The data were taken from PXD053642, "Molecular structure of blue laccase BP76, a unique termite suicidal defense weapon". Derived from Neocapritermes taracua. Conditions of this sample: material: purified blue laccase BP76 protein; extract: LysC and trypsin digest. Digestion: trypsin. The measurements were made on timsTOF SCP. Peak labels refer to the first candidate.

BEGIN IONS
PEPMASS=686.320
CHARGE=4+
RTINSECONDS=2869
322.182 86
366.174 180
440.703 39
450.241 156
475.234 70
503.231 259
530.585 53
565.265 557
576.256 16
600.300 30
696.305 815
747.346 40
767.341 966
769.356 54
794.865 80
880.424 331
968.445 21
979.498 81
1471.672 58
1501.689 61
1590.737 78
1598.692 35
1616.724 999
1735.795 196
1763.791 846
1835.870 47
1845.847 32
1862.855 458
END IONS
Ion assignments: 322.182 (y2), 450.241 (y3), 565.265 (y4), 696.305 (y5), 767.341 (y6), 880.424 (y7), 979.498 (y8), 366.174 (b3), 503.231 (b4), 747.346 (b6), 1616.724 (b13), 1763.791 (b14), 1862.855 (b15), 1590.737 (y13-H2O), 1598.692 (b13-H2O), 475.234 (a4), 1735.795 (a14)
Candidate: DLHHPFHLHGYDFFVIAMDQFR [near certain]
Formula: C130H176N34O31S
Theoretical neutral mass: 2741.2961 Da
Bond coverage: 11 of 21
Cleavage: one end was not made by the enzyme